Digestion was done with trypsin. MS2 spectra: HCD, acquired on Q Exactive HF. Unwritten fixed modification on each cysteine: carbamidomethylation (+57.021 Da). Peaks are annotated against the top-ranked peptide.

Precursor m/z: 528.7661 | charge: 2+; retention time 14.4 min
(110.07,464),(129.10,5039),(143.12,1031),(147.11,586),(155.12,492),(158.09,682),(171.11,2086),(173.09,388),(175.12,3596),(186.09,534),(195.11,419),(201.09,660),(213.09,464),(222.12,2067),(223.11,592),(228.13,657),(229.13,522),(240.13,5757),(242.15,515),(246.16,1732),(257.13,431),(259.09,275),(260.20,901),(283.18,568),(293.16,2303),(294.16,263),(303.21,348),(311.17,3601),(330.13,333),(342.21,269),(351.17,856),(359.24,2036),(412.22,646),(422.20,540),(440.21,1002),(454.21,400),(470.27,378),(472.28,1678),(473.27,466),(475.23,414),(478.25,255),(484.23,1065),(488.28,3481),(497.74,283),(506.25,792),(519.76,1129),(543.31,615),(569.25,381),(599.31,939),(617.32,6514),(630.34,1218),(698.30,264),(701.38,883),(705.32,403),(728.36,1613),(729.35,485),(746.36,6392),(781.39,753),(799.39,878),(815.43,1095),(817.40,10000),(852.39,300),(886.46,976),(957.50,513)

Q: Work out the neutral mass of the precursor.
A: 1055.518 Da, found by subtracting 1.00728 from the m/z and multiplying the difference by 2.

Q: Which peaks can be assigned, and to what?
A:
158.09  y1-NH3+
173.09  int(AE-CO)
175.12  y1+
201.09  int(AE)
222.12  b2-H2O+
223.11  b2-NH3+
229.13  y2-NH3+
240.13  b2+
246.16  y2+
259.09  int(EE)
283.18  a3+
293.16  b3-H2O+
311.17  b3+
330.13  int(AEE)
342.21  y3-NH3+
359.24  y3+
412.22  a4+
422.20  b4-H2O+
440.21  b4+
470.27  y4-H2O+
488.28  y4+
519.76  precursor-H2O++
569.25  b5+
599.31  y5-H2O+
617.32  y5+
698.30  b6+
728.36  y6-H2O+
746.36  y6+
799.39  y7-H2O+
817.40  y7+

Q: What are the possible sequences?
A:
#1 (-17.03)-QKAEEELAR, probability 99%

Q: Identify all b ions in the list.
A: b2, b3, b4, b5 and b6.

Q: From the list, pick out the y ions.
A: y1, y2, y3, y4, y5, y6 and y7.